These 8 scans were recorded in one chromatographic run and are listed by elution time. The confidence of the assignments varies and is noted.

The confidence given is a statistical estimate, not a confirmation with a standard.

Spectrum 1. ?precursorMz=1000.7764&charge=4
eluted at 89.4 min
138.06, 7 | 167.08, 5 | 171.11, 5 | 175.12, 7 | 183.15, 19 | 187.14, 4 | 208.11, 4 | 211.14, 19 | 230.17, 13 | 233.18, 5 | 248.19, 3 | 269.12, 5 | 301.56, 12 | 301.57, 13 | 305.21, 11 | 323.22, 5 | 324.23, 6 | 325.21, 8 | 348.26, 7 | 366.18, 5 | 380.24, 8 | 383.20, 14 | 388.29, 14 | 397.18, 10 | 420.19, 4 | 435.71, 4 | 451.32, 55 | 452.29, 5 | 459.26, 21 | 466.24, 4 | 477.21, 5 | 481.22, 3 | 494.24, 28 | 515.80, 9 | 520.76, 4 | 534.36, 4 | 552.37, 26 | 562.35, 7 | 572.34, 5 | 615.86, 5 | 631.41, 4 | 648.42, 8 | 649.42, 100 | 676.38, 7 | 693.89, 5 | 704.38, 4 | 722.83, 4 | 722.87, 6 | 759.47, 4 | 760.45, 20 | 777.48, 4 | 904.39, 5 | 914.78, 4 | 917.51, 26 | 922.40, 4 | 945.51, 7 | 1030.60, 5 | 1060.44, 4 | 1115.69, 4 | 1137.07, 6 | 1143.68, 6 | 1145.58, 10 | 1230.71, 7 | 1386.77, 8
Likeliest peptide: (+304.21)-RGAAAADLLSSS(+79.97)PESQHGGTQPPGGGQPLLQPTK(+304.21) isolated at M+1
Reliability: 0.75
Alternatives: (+304.21)-RGAAAADLLSS(+79.97)SPESQHGGTQPPGGGQPLLQPTK(+304.21) isolated at M+1 - 0.10
Positional isomers that this scan does not fully resolve.
Fragment annotation, assuming the first:
ion	m/z
int PL-CO	183.15
int PL	211.14
int PGGG	269.12
whole tag	305.21
int PLL	324.23
y3^2	325.21
int PPGGG	366.18
y4-H2O^2	380.24
int PGGGQ	397.18
y1	451.32
int QPLL	452.29
b7^2	459.26
int PPGGGQ	494.24
b8^2	515.80
y2-H2O	534.36
y2	552.37
b9^2	572.34
b10^2	615.86
y3-H2O	631.41
y3	649.42
b12-H3PO4^2	693.89
y4-H2O	759.47
y4-NH3	760.45
y4	777.48
b7	917.51
b8	1030.60
a9	1115.69
b9	1143.68
b10	1230.71
b12-H3PO4	1386.77

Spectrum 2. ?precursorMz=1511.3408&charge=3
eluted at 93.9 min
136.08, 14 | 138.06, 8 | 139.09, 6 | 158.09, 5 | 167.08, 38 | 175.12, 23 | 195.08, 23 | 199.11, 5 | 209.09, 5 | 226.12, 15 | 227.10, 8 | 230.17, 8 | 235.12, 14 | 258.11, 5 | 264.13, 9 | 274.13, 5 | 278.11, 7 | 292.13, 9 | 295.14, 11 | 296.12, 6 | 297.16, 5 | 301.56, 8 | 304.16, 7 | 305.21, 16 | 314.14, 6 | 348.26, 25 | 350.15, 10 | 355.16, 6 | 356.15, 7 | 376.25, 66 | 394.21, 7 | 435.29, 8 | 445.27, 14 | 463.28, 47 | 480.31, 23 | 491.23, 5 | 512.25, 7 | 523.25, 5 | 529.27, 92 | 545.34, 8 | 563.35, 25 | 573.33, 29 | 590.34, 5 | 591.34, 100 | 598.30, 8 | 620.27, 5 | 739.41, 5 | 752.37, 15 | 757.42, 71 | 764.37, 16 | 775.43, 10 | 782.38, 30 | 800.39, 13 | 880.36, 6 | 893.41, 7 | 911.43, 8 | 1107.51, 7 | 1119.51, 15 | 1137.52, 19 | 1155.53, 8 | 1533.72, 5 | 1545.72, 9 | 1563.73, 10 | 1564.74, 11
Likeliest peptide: (+304.21)-ASQPS(+79.97)PPAQEAGYSTLAQSYTPDHPSELPEEPSS(+79.97)PQER isolated at M+2
Reliability: 0.70
Alternatives: (+304.21)-ASQPSPPAQEAGYSTLAQSYT(+79.97)PDHPSELPEEPSS(+79.97)PQER isolated at M+2 - 0.05
Positional isomers that this scan does not fully resolve.
Fragment annotation, assuming the first:
ion	m/z
Y immonium	136.08
y1-NH3	158.09
y1	175.12
int TP	199.11
int PE-H2O	209.09
int QP	226.12
int PE	227.10
int HP	235.12
int QE	258.11
int AGY	292.13
int TPD-H2O	296.12
int PAQ	297.16
y2	304.16
whole tag	305.21
int TPD	314.14
a1	348.26
int PDH	350.15
int PQE	355.16
int PEE	356.15
b1	376.25
int PPAQ	394.21
a2	435.29
b2-H2O	445.27
b2	463.28
y4-NH3	512.25
int PPAQE	523.25
y4	529.27
a3	563.35
b3-H2O	573.33
b3	591.34
y5-H3PO4	598.30
b5-H3PO4	757.42
y7-H3PO4	782.38
y7	880.36
y8-H3PO4	911.43
y10-H3PO4	1137.52
y14-H3PO4	1563.73
y14-H3PO4+i	1564.74

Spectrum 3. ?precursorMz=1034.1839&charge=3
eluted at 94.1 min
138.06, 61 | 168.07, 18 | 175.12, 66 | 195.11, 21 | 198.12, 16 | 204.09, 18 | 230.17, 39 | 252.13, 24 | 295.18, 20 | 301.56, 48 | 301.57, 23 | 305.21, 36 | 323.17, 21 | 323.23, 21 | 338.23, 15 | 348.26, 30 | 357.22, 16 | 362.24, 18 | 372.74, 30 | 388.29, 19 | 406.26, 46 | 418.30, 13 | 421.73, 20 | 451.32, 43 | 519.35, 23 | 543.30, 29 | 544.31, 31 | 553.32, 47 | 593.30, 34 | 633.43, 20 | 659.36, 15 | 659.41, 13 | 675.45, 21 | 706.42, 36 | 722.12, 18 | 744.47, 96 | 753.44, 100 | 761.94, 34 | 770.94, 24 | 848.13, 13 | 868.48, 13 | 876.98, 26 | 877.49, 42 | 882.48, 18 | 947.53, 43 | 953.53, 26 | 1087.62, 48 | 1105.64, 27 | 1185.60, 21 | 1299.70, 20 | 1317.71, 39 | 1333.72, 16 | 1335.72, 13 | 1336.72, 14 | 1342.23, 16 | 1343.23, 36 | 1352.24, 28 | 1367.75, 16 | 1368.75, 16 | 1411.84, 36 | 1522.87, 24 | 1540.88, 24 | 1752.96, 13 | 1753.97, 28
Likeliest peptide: (+304.21)-TIRS(+79.97)PYT(+79.97)PDEPK(+304.21)EPIWVM(+15.99)R isolated at M+1
Reliability: 0.55
Alternatives: (+304.21)-TIRS(+79.97)PY(+79.97)TPDEPK(+304.21)EPIWVM(+15.99)R isolated at M+1 - 0.05
Positional isomers that this scan does not fully resolve.
Fragment annotation, assuming the first:
ion	m/z
y1	175.12
whole tag	305.21
b3^2	338.23
y3-CH4SO	357.22
b4-H3PO4^2	372.74
b1	406.26
b4^2	421.73
b2	519.35
y4-CH4SO	543.30
b7-H3PO4^2	593.30
int EPK(+304.21)	659.41
b3	675.45
b4-H3PO4	744.47
y6-CH4SO	753.44
y7-CH4SO	882.48
b7-H3PO4	1185.60
y9-CH4SO	1411.84
y10-CH4SO	1540.88
y12-CH4SO	1752.96
y12-CH4SO+i	1753.97

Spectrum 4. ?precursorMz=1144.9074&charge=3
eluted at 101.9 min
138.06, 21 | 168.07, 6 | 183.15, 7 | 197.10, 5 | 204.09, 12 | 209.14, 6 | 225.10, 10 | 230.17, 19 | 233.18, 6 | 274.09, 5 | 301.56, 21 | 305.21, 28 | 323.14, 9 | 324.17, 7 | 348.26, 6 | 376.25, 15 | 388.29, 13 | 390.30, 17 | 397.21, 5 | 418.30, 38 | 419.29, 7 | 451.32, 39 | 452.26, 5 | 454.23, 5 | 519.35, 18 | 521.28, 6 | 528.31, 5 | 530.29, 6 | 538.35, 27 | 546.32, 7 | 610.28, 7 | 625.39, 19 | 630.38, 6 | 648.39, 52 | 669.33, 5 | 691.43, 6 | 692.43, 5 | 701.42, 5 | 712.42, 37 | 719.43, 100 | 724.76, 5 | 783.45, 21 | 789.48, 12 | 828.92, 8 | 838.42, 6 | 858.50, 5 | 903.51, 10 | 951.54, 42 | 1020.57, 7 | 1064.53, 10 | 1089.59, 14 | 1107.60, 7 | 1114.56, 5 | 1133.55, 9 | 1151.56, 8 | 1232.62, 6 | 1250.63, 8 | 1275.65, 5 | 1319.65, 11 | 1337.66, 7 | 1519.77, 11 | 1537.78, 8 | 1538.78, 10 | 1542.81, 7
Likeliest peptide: [+304.2071]-LTEAPSC[+58.0055]SVSISHVGPIADSS[+79.9663]PAASSSK[+304.2071] isolated at M+1
Reliability: 0.80
Alternatives: [+304.2071]-LTEAPSC[+58.0055]SVSISHVGPIADS[+79.9663]SPAASSSK[+304.2071] isolated at M+1 - 0.05
Positional isomers that this scan does not fully resolve.
Fragment annotation, assuming the first:
ion	m/z
int SH-CO	197.10
int SH	225.10
whole tag	305.21
int SHV	324.17
a1	390.30
int PIAD	397.21
b1	418.30
y1	451.32
b2	519.35
y2	538.35
y3	625.39
b3-H2O	630.38
b3	648.39
a4	691.43
b4-H2O	701.42
y4	712.42
b4	719.43
y5	783.45
b13-H2O^2	828.92
b6	903.51
y7	951.54
y8-H3PO4	1020.57
b7	1064.53
y9-H3PO4	1107.60
b8-H2O	1133.55
b8	1151.56
b9-H2O	1232.62
b9	1250.63
b10-H2O	1319.65
b10	1337.66
b12-H2O	1519.77
b12	1537.78
b12+i	1538.78

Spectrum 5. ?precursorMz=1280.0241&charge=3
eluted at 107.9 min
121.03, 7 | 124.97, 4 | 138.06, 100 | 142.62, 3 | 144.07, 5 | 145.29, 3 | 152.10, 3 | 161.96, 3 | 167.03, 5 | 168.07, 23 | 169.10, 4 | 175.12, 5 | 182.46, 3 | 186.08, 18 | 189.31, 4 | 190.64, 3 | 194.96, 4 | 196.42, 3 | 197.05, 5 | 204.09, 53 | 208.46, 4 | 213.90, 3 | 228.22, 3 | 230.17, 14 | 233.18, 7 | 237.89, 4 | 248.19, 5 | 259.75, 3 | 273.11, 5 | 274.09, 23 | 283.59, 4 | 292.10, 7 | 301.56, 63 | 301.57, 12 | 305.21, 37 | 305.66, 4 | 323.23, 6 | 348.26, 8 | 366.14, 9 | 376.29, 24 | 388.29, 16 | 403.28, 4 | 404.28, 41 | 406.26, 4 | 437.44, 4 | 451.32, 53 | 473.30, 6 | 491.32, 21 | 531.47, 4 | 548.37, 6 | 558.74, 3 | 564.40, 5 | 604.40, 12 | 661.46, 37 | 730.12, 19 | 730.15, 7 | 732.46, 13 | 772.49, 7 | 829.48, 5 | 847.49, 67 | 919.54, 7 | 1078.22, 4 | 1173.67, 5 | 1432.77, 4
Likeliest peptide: (+304.21)-VSLQDPS(+79.97)ALATSK(+304.21)ESS(+79.97)K(+304.21)DEEPLK(+304.21) isolated at M+2
Reliability: 0.25
Alternatives: (+304.21)-VSLQDPS(+79.97)ALATSK(+304.21)ES(+79.97)SK(+304.21)DEEPLK(+304.21) isolated at M+2 - 0.25; (+304.21)-VSLQDPS(+79.97)ALATS(+79.97)K(+304.21)ESSK(+304.21)DEEPLK(+304.21) isolated at M+2 - 0.15; (+304.21)-VSLQDPS(+79.97)ALAT(+79.97)SK(+304.21)ESSK(+304.21)DEEPLK(+304.21) isolated at M+2 - 0.10
Positional isomers that this scan does not fully resolve.
Fragment annotation, assuming the first:
ion	m/z
whole tag	305.21
a1	376.29
b1	404.28
y1	451.32
b2-H2O	473.30
b2	491.32
y2	564.40
b3	604.40
y3	661.46
b4	732.46
y4-H2O	772.49
b5-H2O	829.48
b5	847.49
y5	919.54
y20^3	1078.22

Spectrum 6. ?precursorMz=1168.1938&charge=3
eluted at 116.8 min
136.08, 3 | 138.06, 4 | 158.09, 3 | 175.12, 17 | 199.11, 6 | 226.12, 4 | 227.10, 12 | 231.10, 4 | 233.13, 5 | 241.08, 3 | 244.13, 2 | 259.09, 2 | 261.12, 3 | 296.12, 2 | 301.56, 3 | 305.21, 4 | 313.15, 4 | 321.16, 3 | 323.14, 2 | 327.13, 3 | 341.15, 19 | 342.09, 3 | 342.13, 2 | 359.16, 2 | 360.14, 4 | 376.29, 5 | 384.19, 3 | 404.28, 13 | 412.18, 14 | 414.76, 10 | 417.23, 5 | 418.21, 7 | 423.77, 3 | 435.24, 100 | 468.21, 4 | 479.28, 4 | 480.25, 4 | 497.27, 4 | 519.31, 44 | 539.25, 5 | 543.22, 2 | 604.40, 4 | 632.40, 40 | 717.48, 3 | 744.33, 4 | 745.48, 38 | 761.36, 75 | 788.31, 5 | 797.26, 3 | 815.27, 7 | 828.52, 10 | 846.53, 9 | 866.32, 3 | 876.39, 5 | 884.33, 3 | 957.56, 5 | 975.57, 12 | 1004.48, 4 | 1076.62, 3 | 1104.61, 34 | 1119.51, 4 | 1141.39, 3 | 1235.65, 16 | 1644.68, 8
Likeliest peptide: (+304.21)-VDIITEEM(+15.99)PENALPS(+79.97)DEDDK(+304.21)DPNDP
Reliability: 0.85
Termini: one end was not made by the enzyme; Residues whose order the peaks leave open: M8-N23, D24-P25
Fragment annotation:
ion	m/z
y2	231.10
whole tag	305.21
int PEN-H2O	323.14
y3-H2O	327.13
int PEN	341.15
int TEE-H2O	342.13
int TEE	360.14
a1	376.29
b1	404.28
int PENA	412.18
b2	519.31
a3	604.40
b3	632.40
a4	717.48
b4	745.48
b5-H2O	828.52
b5	846.53
b6-H2O	957.56
b6	975.57
a7	1076.62
b7	1104.61

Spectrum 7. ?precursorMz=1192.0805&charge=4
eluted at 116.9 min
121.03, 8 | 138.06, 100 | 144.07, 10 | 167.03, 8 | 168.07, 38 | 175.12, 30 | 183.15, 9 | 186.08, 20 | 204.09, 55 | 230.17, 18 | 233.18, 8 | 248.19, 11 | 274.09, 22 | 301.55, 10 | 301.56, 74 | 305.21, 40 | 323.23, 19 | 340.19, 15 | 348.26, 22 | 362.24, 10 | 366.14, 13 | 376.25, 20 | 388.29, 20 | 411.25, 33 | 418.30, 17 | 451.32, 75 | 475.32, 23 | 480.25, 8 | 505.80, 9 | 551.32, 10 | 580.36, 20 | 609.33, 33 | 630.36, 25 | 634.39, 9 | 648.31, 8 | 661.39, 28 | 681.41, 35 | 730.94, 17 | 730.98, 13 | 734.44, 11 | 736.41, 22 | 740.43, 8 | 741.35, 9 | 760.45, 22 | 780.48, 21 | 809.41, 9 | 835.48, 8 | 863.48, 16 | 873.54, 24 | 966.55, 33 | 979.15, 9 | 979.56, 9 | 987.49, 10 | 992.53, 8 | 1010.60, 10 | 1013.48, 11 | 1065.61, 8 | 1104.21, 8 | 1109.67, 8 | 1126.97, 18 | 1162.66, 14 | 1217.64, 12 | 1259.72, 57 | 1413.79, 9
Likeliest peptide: (+304.21)-AVTSAEERS(+79.97)PS(+79.97)WISASM(+15.99)TEPLEHAEGVATPPVGEVTEK(+304.21) isolated at M+1
Reliability: 0.65
Alternatives: (+304.21)-AVTSAEERS(+79.97)PSWIS(+79.97)ASM(+15.99)TEPLEHAEGVATPPVGEVTEK(+304.21) isolated at M+1 - 0.10; (+304.21)-AVTSAEERS(+79.97)PSWISAS(+79.97)M(+15.99)TEPLEHAEGVATPPVGEVTEK(+304.21) isolated at M+1 - 0.10
Positional isomers that this scan does not fully resolve.
Fragment annotation, assuming the first:
ion	m/z
whole tag	305.21
int EPL	340.19
a1	348.26
b1	376.25
y1	451.32
b2	475.32
int PPVGE	480.25
y2	580.36
b9-H3PO4^2	609.33
y9^2	630.36
y3	681.41
b5	734.44
b11-H3PO4^2	741.35
y4	780.48
a6	835.48
b6	863.48
y6	966.55
b7	992.53
b16-H3PO4^2	1013.48
y7	1065.61
y8	1162.66
b9-H3PO4	1217.64
y9	1259.72
y11-H2O	1413.79

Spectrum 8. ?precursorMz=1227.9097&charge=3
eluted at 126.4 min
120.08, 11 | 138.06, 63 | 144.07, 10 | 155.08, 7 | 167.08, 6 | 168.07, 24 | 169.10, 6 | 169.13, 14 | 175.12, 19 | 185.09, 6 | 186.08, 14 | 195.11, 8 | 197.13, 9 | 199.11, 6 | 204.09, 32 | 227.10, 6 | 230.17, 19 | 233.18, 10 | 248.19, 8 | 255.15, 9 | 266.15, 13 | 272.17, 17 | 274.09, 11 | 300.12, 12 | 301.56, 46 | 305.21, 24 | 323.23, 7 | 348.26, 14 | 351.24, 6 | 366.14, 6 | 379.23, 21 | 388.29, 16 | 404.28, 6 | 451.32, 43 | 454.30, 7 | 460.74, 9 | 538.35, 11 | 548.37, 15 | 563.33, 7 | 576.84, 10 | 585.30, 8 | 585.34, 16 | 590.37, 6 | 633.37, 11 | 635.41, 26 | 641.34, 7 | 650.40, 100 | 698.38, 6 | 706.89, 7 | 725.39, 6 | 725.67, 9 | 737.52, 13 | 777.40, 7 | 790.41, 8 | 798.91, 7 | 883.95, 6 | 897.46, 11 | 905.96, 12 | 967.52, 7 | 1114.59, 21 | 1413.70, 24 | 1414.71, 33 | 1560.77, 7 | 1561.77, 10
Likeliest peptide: (+304.21)-K(+304.21)TS(+79.97)FDQDS(+79.97)DVDIFPSDFTSEPPALPR isolated at M+2
Reliability: 0.65
Alternatives: (+304.21)-K(+304.21)T(+79.97)SFDQDS(+79.97)DVDIFPSDFTSEPPALPR isolated at M+2 - 0.20
Positional isomers that this scan does not fully resolve.
Fragment annotation, assuming the first:
ion	m/z
F immonium	120.08
y1	175.12
y2-NH3	255.15
int PPA	266.15
y2	272.17
int PSD	300.12
whole tag	305.21
int PPAL	379.23
b3-H3PO4^2	454.30
b5-H3PO4^2	585.34
y6-NH3	633.37
y6	650.40
b7-H3PO4^2	706.89
b1	737.52
y9	967.52
y10	1114.59
y13	1413.70
y13+i	1414.71
y14	1560.77
y14+i	1561.77

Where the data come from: The sample under study is from Mus musculus. Brains lysed, digested, labeled with 16 TMT tags and pooled; basic pH RP fractionation, 95% phosphopeptide enrichment and 5% whole proteome; nano-LC 2.5 h (proteome) or 4 h (phospho) gradient on Q Exactive HF. Experimental condition: material: brain. Cleaved with trypsin. Setup: Q Exactive HF, HCD.